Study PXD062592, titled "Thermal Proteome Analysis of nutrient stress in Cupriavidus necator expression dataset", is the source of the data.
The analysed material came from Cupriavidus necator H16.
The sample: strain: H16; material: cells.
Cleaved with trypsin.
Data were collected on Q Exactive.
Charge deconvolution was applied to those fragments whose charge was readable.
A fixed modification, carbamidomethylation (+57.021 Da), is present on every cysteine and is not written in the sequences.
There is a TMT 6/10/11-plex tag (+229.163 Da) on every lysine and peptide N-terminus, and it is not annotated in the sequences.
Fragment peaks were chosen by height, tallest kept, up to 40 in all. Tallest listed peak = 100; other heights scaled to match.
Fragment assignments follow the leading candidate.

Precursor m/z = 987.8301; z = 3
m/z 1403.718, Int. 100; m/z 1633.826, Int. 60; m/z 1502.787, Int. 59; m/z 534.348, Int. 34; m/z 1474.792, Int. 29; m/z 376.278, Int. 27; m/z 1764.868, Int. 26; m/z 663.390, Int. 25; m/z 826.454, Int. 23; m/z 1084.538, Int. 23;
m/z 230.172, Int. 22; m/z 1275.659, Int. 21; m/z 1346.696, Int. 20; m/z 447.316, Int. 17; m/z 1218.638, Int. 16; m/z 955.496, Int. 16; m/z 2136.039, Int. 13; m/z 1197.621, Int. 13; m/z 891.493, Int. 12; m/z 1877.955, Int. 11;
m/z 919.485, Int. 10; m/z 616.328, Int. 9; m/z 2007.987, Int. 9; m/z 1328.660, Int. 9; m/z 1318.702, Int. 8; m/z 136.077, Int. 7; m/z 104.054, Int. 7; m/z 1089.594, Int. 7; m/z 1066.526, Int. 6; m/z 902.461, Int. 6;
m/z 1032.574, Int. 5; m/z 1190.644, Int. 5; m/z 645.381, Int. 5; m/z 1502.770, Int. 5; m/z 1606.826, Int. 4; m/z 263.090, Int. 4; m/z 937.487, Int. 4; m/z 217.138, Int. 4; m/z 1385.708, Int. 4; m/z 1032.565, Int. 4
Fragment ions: immonium M = 104.054, immonium Y = 136.077, tag ion = 230.172, int(MM) = 263.090, y1 = 376.278, y2 = 447.316, y3 = 534.348, b3 = 616.328, y4-18 = 645.381, y4 = 663.390, y5 = 826.454, a6 = 891.493, b6-17 = 902.461, b6 = 919.485, y6-18 = 937.487, y6 = 955.496, b7 = 1032.565, y7-18 = 1066.526, y7 = 1084.538, b8 = 1089.594, a9 = 1190.644, y8 = 1197.621, b9 = 1218.638, b10 = 1275.659, a11 = 1318.702, y9 = 1328.660, b11 = 1346.696, b12-18 = 1385.708, b12 = 1403.718, a13 = 1474.792, b13 = 1502.787, b14 = 1633.826, b15 = 1764.868, b16 = 1877.955, b18 = 2136.039
Best match: DRDGFVLGEGAGVMMLEEYESAK
Confidence in the match: 99%
Alternatives: none found
Formula: C123[13C]8H207N29[15N]2O42S2 | Theoretical neutral mass: 2960.4665 Da | Precursor error: +0.7 ppm | Bond coverage: 18 of 22 | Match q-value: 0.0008 | Protein match: 3-oxoacyl-[acyl-carrier-protein] synthase 2 (fabF, Q0K8M3) | Species: Cupriavidus necator | Measured neutral mass: 2960.468 Da